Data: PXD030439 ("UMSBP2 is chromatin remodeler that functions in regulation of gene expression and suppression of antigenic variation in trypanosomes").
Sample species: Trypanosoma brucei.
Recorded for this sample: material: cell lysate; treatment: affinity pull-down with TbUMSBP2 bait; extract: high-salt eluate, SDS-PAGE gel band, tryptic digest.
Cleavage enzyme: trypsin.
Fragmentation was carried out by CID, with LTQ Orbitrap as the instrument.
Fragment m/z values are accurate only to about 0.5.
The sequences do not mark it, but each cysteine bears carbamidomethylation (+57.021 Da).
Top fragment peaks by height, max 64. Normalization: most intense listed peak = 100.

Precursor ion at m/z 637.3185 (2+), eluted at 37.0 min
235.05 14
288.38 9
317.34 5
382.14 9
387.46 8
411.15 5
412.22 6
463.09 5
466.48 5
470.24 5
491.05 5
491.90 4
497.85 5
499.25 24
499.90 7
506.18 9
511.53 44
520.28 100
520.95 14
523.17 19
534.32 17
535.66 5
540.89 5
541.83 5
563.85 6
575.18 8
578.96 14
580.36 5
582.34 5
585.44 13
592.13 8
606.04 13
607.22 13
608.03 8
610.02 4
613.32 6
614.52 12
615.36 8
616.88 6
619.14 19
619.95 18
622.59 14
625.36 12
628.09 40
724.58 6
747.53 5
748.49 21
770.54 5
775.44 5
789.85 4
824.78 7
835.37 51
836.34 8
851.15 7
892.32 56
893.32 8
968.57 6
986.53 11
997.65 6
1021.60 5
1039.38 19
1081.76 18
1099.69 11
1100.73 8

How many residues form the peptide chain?
Residue count: 11.

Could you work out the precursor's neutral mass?
Applying (m/z − 1.00728) × 2 yields 1272.622 Da.

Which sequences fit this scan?
* SFFGSVDM[Oxidation]VLR	0.99

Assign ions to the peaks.
235.05: b2+
288.38: y2+
382.14: b3+
387.46: y3+
411.15: a4+
511.53: y9-H2O++
520.28: y9++
534.32: y4+
625.36: b6+
628.09: precursor-H2O++
748.49: y6+
835.37: y7+
836.34: y7+ M+1
892.32: y8+
893.32: y8+ M+1
968.57: b9-H2O+
986.53: b9+
1021.60: y9-H2O+
1039.38: y9+
1099.69: b10+
1100.73: b10+ M+1

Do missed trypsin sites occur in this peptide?
Missed sites: 0.